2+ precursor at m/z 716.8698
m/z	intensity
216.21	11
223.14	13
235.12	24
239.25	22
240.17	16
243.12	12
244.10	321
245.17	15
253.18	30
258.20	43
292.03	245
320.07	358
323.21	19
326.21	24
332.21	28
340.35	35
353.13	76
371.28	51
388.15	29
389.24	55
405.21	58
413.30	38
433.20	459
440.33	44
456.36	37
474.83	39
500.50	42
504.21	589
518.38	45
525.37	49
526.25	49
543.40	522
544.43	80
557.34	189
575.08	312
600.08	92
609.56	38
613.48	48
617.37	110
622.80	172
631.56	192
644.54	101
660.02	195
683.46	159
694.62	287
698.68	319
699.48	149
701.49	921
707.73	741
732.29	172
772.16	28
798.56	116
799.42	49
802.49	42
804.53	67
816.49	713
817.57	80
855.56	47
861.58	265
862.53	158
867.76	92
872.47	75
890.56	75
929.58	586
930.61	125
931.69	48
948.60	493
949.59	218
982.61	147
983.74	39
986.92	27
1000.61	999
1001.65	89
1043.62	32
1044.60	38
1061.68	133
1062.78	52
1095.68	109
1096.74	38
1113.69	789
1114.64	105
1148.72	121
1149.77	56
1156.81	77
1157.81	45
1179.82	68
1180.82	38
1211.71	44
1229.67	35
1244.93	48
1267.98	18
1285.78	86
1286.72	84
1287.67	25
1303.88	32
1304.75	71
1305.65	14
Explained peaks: 332.21 y3 +KGK, 543.40 y5 +PN, 644.54 y6 +T, 701.49 y7 +G, 816.49 y8 +D, 929.58 y9 +L, 1000.61 y10 +A, 1113.69 y11 +I, 557.34 y11²⁺, 622.80 y12²⁺ +M, 320.07 b2 +[Carbamidomethyl]-MM, 433.20 b3 +I, 504.21 b4 +A, 617.37 b5 +L, 732.29 b6 +D, 890.56 b8 +GT, 1229.67 b11 +PNK, 1286.72 b12 +G, 525.37 y5-H2O, 683.46 y7-H2O, 798.56 y8-H2O, 982.61 y10-H2O, 1095.68 y11-H2O, 872.47 b8-H2O, 1211.71 b11-H2O, 292.03 a2, 405.21 a3, 707.73 precursor-H2O²⁺, 544.43 y5 isotope, 817.57 y8 isotope, 930.61 y9 isotope, 983.74 y10-H2O isotope, 1001.65 y10 isotope, 1114.64 y11 isotope, 1287.67 b12 isotope
Ranked matches:
1) [Carbamidomethyl]-MMIALDGTPNKGK | probable, 90%
PTMs: carbamidomethylation on the N-terminus
Calculated monoisotopic mass: 1431.7214 Da
Error: +2.5 ppm
Bond coverage: 11 of 12
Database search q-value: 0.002
Organism: Staphylococcus aureus
Order taken from the database: P9-N10

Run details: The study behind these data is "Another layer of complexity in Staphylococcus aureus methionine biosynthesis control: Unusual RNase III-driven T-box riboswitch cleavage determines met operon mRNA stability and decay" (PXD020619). Organism(s): Staphylococcus aureus subsp. aureus str. Newman. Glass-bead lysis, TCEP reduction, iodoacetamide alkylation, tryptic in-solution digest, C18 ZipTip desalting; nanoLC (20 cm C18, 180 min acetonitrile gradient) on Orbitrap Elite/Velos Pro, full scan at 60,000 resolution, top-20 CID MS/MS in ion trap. Sample conditions: strain: Newman; material: cells; medium: chemically defined medium without methionine; treatment: methionine addition after methionine deprivation; dose: 10 mM methionine. Protease used: trypsin. Fragment tolerance: 0.5 m/z.